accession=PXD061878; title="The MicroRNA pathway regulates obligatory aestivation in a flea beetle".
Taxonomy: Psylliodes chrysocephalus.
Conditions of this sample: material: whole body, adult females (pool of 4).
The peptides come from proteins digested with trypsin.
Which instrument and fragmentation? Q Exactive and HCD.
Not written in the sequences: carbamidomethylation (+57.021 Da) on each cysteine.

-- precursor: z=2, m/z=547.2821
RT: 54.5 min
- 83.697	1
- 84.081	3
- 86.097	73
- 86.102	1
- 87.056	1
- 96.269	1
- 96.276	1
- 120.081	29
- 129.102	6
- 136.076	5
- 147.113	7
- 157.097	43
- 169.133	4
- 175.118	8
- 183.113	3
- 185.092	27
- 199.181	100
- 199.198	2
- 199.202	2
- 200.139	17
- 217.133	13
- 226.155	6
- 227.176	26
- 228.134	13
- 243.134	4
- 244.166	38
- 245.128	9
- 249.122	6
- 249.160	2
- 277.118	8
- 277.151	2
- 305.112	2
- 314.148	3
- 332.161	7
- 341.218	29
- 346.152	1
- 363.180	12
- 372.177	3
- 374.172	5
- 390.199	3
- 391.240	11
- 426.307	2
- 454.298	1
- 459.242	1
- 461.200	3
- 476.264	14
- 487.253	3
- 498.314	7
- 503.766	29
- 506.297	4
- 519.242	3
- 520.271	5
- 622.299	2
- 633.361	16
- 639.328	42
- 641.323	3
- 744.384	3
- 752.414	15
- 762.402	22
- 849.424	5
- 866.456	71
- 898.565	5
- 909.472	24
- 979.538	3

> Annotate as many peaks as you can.
y1 +K 147.113, y2 +P 244.166, y5 +LEF 633.361, y6 +E 762.402, y7 +F 909.472, y8++ +P 503.766, b2 +SP 185.092, b3 +F 332.161, b4 +E 461.200, y1-H2O 129.102, y2-H2O 226.155, b3-H2O 314.148, a2 157.097, int PF-CO 217.133, int EL 243.134, int PF 245.128, int FE-CO 249.122, int FE 277.118, int ELE 372.177, int PFE 374.172, int PFEL 487.253, int FELE 519.242, immonium K-NH3 84.081, immonium L/I 86.097, immonium F 120.081

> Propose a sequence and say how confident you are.
SPFELEFPK, 0.99
Probably co-isolated: LINIYLGMR, charge 2, m/z 546.82; its peaks: y1 175.118, b2 227.176, b3 341.218, y3 363.180, y4 476.264, y5 639.328, y6 752.414, y7 866.456, y8 979.538